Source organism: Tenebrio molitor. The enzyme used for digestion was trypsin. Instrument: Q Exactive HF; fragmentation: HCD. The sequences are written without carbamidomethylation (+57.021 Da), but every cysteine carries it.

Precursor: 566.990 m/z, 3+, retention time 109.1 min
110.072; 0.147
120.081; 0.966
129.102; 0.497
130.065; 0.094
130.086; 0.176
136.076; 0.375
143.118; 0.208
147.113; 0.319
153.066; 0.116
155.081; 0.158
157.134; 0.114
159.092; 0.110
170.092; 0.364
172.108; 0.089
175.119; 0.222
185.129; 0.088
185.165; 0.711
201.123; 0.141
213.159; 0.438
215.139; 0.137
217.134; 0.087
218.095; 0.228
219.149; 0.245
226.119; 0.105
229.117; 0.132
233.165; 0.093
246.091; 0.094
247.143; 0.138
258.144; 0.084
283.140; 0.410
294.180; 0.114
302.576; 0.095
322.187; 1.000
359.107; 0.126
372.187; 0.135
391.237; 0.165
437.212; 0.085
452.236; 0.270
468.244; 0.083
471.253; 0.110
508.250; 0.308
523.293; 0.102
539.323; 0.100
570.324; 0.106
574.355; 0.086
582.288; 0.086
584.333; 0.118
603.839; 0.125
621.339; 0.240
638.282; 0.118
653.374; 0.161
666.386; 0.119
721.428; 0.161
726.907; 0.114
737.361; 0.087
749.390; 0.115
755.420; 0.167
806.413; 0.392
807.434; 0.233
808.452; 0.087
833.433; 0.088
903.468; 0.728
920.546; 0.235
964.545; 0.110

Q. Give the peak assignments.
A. 175.119 (y1 +R) | 322.187 (y2 +F) | 437.212 (y3 +D) | 508.250 (y4 +A) | 621.339 (y5 +I) | 749.390 (y6 +Q) | 806.413 (y7 +G) | 903.468 (y8 +P) | 452.236 (y8²⁺) | 213.159 (b2 +LV) | 570.324 (b6) | 666.386 (b7-NH3) | 185.165 (a2) | 155.081 (int. PG) | 157.134 (int. IA-CO) | 185.129 (int. IA) | 258.144 (int. SGL) | 283.140 (int. PGQ) | 372.187 (int. NSGL) | 582.288 (int. PGQIAD) | 120.081 (immonium F)

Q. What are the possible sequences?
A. {"LVVNSGLIPGQIADFR": "almost certain"}

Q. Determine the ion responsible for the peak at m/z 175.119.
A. m/z: 175.119 | Ion: y1 | Description: the last residue (R), charge 1+

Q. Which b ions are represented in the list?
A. b2 and b6.